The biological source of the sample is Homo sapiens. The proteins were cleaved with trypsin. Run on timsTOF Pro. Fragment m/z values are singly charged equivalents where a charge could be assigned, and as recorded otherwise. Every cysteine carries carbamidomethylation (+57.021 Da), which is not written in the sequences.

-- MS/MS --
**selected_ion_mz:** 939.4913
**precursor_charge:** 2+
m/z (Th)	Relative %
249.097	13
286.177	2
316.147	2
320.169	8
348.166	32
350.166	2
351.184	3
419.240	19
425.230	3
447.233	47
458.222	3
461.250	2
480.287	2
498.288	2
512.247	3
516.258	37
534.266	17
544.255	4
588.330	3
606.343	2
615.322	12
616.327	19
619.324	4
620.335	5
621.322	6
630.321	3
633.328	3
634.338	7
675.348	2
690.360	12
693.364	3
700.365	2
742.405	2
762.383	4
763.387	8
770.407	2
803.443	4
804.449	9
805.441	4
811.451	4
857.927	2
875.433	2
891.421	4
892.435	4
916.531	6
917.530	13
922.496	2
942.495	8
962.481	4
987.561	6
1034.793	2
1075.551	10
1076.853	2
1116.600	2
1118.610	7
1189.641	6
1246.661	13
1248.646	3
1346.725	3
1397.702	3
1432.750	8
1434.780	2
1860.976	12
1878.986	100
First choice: (-17.03)-QHVVSVEEALLATGQWK, 99%
Modified residues: cyclisation to pyroglutamate on the N-terminus | Calculated mass: 1876.9683 Da | Matched intensity: 47% | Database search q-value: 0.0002 | Species: Homo sapiens | Stretches of unproven order: Q1-H2, T13-G14, Q15-K17
Assignments: 461.250 is y3 | 619.324 is y5 | 690.360 is y6 | 803.443 is y7 | 916.531 is y8 | 987.561 is y9 | 1116.600 is y10 | 249.097 is b2 | 348.166 is b3 | 447.233 is b4 | 534.266 is b5 | 633.328 is b6 | 762.383 is b7 | 891.421 is b8 | 1075.551 is b10 | 516.258 is b5-18 | 615.322 is b6-18 | 621.322 is b12-18(2+) | 700.365 is b14-18(2+) | 857.927 is b16-17(2+) | 320.169 is a3 | 419.240 is a4 | 286.177 is int(VVS)